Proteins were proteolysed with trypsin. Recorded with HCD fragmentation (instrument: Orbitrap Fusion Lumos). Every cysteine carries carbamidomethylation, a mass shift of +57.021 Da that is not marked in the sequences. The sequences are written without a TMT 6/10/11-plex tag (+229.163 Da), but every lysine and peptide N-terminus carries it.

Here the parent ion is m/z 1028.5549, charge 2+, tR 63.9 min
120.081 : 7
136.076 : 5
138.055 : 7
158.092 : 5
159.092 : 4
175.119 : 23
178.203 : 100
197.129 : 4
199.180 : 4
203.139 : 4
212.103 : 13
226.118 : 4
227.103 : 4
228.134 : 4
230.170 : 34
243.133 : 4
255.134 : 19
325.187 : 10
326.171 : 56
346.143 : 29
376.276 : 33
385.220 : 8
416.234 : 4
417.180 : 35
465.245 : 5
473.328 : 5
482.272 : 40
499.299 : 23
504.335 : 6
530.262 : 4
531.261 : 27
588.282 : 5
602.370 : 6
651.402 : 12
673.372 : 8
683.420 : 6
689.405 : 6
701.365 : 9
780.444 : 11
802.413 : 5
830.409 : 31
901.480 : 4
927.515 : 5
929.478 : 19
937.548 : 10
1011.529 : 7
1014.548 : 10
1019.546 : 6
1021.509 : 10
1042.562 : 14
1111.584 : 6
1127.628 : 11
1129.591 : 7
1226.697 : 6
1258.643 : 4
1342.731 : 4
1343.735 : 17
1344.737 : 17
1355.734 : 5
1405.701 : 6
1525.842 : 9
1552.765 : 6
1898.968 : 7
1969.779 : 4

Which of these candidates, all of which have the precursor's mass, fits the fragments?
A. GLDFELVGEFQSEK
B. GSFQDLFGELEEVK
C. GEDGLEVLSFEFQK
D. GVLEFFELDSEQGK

Choose C, GEDGLEVLSFEFQK. Matched ions (b and y): 1 for A, 1 for B, 20 for C and 1 for D.

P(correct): 99%
Matched peaks:
m/z 120.081: Imm-F
m/z 230.170: tag ion
m/z 376.276: y1
m/z 416.234: b2
m/z 504.335: y2
m/z 531.261: b3
m/z 588.282: b4
m/z 651.402: y3
m/z 673.372: a5
m/z 701.365: b5
m/z 780.444: y4
m/z 802.413: a6
m/z 830.409: b6
m/z 901.480: a7
m/z 927.515: y5
m/z 929.478: b7
m/z 1014.548: y6
m/z 1019.546: precursor-18^2
m/z 1042.562: b8
m/z 1111.584: b9-18
m/z 1127.628: y7
m/z 1129.591: b9
m/z 1226.697: y8
m/z 1258.643: b10-18
m/z 1355.734: y9
m/z 1405.701: b11
m/z 1525.842: y11
m/z 1552.765: b12